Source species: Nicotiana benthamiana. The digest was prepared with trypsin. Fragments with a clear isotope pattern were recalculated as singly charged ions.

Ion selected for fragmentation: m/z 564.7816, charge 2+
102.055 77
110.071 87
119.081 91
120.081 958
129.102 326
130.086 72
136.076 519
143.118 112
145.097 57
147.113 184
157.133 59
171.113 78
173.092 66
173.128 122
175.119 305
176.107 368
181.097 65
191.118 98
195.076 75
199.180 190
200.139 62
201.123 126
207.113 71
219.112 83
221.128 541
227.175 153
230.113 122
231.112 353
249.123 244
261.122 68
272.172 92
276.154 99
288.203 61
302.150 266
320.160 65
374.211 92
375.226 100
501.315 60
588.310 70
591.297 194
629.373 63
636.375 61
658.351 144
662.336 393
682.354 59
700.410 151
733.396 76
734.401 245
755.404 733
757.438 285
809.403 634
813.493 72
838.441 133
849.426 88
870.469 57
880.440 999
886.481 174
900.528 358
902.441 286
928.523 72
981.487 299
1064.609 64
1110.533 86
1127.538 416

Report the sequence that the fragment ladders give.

Taking the precursor at m/z 564.7816 with its charge of 2+, we get a neutral mass of 1127.549 Da.

Reading the y ions from the C-terminus, with water plus a proton (19.018) as the start:
y1 147.113: +128.095 = K
y2 276.154: +129.041 = E
y3 375.226: +99.072 = V
y5 591.297: +216.071 = a gap consistent with D + T, or E + S
y6 662.336: +71.039 = A
y7 809.403: +147.067 = F
y8 880.440: +71.037 = A
y9 981.487: +101.047 = T
From the final y ion to the whole peptide (MH+): 147.07 = F

The b series is read from the N-terminus and starts from a proton (1.007):
b2 249.123: +248.116 = a gap consistent with F + T
b3 320.160: +71.037 = A

Reading, N- to C-terminus: FTAFA{216.071}VEK (unresolved stretches are given as masses).

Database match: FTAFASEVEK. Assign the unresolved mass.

SE weighs 216.075, for the gap of 216.071.
Peptide mass: 1127.550 Da (calculated).

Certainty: 99%
Assigned peaks: 880.440 [y8], 120.081 [imm. F], 809.403 [y7], 221.128 [a2], 662.336 [y6], 231.112 [b2-H2O], 129.102 [y1-H2O], 981.487 [y9], 302.150 [b3-H2O], 249.123 [b2], 591.297 [y5], 147.113 [y1], 375.226 [y3], 276.154 [y2], 191.118 [internal-AF-CO], 219.112 [internal-AF], 102.055 [imm. E], 130.086 [y1-NH3], 173.092 [internal-TA], 320.160 [b3], 145.097 [internal-TA-CO]